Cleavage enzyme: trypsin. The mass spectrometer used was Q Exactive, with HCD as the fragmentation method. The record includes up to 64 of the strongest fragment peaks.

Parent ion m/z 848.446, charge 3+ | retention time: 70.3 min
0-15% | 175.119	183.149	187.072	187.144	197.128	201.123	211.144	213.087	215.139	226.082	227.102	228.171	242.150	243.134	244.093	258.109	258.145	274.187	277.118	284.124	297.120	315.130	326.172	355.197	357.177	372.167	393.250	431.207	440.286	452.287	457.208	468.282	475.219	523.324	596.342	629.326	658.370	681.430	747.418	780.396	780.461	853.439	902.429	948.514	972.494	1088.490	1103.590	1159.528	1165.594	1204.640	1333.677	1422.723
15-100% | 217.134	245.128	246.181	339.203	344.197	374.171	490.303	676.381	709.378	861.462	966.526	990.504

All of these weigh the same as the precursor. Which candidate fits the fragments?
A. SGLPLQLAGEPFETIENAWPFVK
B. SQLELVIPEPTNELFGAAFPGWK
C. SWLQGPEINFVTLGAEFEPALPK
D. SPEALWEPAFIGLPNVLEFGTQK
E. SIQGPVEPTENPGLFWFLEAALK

Answer: A

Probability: 99%
Fragment annotation: internal LP-CO = 183.149 | internal GE = 187.072 | internal TI-CO = 187.144 | y3++ = 197.128 | internal LP = 211.144 | internal TI = 215.139 | internal PF-CO = 217.134 | internal EN-H2O = 226.082 | internal EP = 227.102 | y2-H2O = 228.171 | internal LQ = 242.150 | internal IE = 243.134 | internal EN = 244.093 | internal PF = 245.128 | y2 = 246.181 | internal AGE = 258.109 | b3 = 258.145 | internal FE = 277.118 | internal GEP = 284.124 | internal ENA-H2O = 297.120 | internal ENA = 315.130 | internal PLQ = 339.203 | internal PFV = 344.197 | b4 = 355.197 | internal IEN = 357.177 | internal NAW = 372.167 | internal EPF = 374.171 | y3 = 393.250 | internal WPF = 431.207 | a5 = 440.286 | internal LPLQ = 452.287 | b5 = 468.282 | internal PFET = 475.219 | y4 = 490.303 | internal PLQLA = 523.324 | b6 = 596.342 | y5 = 676.381 | y6 = 747.418 | y13-H2O++ = 780.396 | b8 = 780.461 | y7 = 861.462 | b10-H2O = 948.514 | b10 = 966.526 | y8-H2O = 972.494 | y8 = 990.504 | y9 = 1103.590 | y10 = 1204.640 | y11 = 1333.677 | b14-H2O = 1422.723